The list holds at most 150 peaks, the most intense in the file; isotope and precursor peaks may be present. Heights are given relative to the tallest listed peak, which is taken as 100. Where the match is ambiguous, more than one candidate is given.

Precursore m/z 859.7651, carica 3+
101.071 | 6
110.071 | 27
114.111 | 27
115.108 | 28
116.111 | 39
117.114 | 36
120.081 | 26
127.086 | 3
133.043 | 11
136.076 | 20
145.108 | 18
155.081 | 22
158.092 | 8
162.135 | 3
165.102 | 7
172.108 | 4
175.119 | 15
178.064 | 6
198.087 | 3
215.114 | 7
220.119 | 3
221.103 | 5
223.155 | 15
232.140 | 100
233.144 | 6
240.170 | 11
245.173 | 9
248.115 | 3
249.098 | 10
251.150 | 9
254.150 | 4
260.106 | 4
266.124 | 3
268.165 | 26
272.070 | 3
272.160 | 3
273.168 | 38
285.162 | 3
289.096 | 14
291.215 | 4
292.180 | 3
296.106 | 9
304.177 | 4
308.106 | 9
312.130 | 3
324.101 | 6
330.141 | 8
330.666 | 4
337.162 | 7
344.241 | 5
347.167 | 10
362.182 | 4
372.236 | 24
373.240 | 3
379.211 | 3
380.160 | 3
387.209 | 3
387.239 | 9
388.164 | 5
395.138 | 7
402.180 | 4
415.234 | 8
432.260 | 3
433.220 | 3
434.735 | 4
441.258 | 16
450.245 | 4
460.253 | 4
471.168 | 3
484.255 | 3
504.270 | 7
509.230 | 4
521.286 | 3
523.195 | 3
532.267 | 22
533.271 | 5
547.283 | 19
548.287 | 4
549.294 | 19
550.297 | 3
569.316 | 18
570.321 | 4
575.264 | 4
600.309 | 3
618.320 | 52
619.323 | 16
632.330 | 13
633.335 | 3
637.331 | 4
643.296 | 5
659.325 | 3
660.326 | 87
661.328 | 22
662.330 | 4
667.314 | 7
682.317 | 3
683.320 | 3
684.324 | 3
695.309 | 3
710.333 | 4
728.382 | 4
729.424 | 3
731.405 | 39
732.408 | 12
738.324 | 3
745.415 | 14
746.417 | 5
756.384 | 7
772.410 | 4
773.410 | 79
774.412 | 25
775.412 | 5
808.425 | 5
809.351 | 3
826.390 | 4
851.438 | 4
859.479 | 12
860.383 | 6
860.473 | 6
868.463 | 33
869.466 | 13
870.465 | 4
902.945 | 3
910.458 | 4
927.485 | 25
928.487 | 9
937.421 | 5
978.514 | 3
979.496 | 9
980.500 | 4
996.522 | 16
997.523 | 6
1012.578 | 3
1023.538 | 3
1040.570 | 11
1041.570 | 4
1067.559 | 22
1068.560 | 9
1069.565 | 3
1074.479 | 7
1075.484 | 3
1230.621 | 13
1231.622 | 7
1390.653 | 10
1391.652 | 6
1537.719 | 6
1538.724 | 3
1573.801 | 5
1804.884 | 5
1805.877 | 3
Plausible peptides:
* [iTRAQ4plex]-QVC[Carbamidomethyl]QLPGLFC[Carbamidomethyl]YAQHIASIDGR (0.99)
Chemical formula: C110[13C]3H177N32[15N]O32S2 | Precursor error: -0.6 ppm | Intensity explained: 84% | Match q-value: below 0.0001 | Source protein: Mitochondrial carrier homolog 2 (Mtch2, Q791V5) | Protein positions: 47-67 | Measured neutral mass: 2576.273 Da | Residues the ladder does not order: P6-G7
Peak labels:
m/z 101.071: immonium Q
m/z 110.071: immonium H
m/z 114.111: reporter
m/z 115.108: reporter
m/z 116.111: reporter
m/z 117.114: reporter
m/z 120.081: immonium F
m/z 127.086: int(PG-CO)
m/z 133.043: immonium C(cam)
m/z 136.076: immonium Y
m/z 145.108: tag ion
m/z 155.081: int(PG)
m/z 158.092: y1-NH3
m/z 175.119: y1
m/z 215.114: y2-NH3
m/z 223.155: int(HI-CO)
m/z 232.140: y2
m/z 233.144: y2 iso1
m/z 245.173: a1
m/z 251.150: int(HI)
m/z 254.150: int(IAS-H2O)
m/z 260.106: int(VC[Carbamidomethyl])
m/z 266.124: int(QH)
m/z 268.165: int(LPG)
m/z 272.160: int(IAS)
m/z 273.168: b1
m/z 289.096: int(C[Carbamidomethyl]Q)
m/z 296.106: int(C[Carbamidomethyl]Y-CO)
m/z 308.106: int(FC[Carbamidomethyl])
m/z 324.101: int(C[Carbamidomethyl]Y)
m/z 330.141: y3-NH3
m/z 337.162: int(AQH)
m/z 344.241: a2
m/z 347.167: y3
m/z 372.236: b2
m/z 373.240: b2 iso1
m/z 379.211: int(QHI)
m/z 388.164: int(VC[Carbamidomethyl]Q)
m/z 395.138: int(C[Carbamidomethyl]YA)
m/z 402.180: int(C[Carbamidomethyl]QL)
m/z 415.234: int(PGLF)
m/z 434.735: y8++
m/z 450.245: int(AQHI)
m/z 460.253: y4
m/z 471.168: int(FC[Carbamidomethyl]Y)
m/z 504.270: a3
m/z 523.195: int(C[Carbamidomethyl]YAQ)
m/z 532.267: b3
m/z 533.271: b3 iso1
m/z 547.283: y5
m/z 548.287: y5 iso1
m/z 575.264: int(PGLFC[Carbamidomethyl])
m/z 600.309: y6-H2O
m/z 618.320: y6
m/z 619.323: y6 iso1
m/z 632.330: a4
m/z 633.335: a4 iso1
m/z 643.296: b4-NH3
m/z 660.326: b4
m/z 661.328: b4 iso1
m/z 662.330: b4 iso2
m/z 731.405: y7
m/z 732.408: y7 iso1
m/z 738.324: int(PGLFC[Carbamidomethyl]Y)
m/z 745.415: a5
m/z 746.417: a5 iso1
m/z 756.384: b5-NH3
m/z 773.410: b5
m/z 774.412: b5 iso1
m/z 775.412: b5 iso2
m/z 851.438: y8-NH3
m/z 868.463: y8
m/z 869.466: y8 iso1
m/z 870.465: y8 iso2
m/z 902.945: y16++
m/z 910.458: b7-NH3
m/z 927.485: b7
m/z 928.487: b7 iso1
m/z 978.514: y9-H2O
m/z 979.496: y9-NH3
m/z 980.500: y9-NH3 iso1
m/z 996.522: y9
m/z 997.523: y9 iso1
m/z 1012.578: a8
m/z 1023.538: b8-NH3
m/z 1040.570: b8
m/z 1041.570: b8 iso1
m/z 1067.559: y10
m/z 1068.560: y10 iso1
m/z 1069.565: y10 iso2
m/z 1230.621: y11
m/z 1231.622: y11 iso1
m/z 1390.653: y12
m/z 1391.652: y12 iso1
m/z 1537.719: y13
m/z 1538.724: y13 iso1
m/z 1804.884: y16
m/z 1805.877: y16 iso1

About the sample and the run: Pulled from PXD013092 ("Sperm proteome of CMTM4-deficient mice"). Derived from Mus musculus. Sample conditions: material: sperm; itraq mix: Cmtm4 knockout and wild type. Protease used: trypsin. Acquisition was done on Q Exactive.